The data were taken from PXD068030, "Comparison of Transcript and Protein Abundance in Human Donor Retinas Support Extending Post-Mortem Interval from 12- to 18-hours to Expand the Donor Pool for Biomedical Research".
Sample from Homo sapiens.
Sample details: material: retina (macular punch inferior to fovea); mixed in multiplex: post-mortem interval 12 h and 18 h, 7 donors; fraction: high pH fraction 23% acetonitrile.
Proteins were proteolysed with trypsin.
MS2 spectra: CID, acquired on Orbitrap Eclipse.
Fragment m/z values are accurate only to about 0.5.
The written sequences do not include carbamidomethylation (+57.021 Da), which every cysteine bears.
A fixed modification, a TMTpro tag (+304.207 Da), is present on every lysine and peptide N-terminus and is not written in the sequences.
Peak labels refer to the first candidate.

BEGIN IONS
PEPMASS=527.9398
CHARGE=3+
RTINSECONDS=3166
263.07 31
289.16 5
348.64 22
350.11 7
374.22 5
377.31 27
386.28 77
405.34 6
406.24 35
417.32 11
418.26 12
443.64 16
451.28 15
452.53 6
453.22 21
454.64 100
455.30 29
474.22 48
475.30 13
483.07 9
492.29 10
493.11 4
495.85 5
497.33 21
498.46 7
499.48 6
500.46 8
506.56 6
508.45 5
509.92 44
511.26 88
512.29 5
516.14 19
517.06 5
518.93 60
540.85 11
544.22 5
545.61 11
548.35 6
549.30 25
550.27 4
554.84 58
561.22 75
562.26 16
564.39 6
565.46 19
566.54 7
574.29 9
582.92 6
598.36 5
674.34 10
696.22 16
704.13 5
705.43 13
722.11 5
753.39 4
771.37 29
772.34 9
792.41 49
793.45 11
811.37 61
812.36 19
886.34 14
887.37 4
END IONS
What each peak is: 289.16 is y2+, 417.32 is y3+, 474.22 is y4+, 561.22 is y5+, 674.34 is y6+, 771.37 is y7+, 386.28 is y7++, 886.34 is y8+, 443.64 is y8++, 582.92 is y10++, 418.26 is b1+, 549.30 is b2+, 811.37 is b4+, 454.64 is b5++, 511.26 is b6++, 554.84 is b7++, 544.22 is y5-NH3+, 753.39 is y7-H2O+, 377.31 is y7-H2O++, 475.30 is y4+ iso1, 550.27 is b2+ iso1, 562.26 is y5+ iso1, 772.34 is y7+ iso1, 812.36 is b4+ iso1, 887.37 is y8+ iso1
Possible identities:
1) LMM[+15.9949]DPLSGQNR (confidence 0.70)
2) LM[+15.9949]MDPLSGQNR (confidence 0.30)
The peaks do not settle the modification site.
Source protein: Heterogeneous nuclear ribonucleoprotein R (HNRNPR, O43390); Residues: 196-206; Organism: Homo sapiens; Neutral mass: 1580.798 Da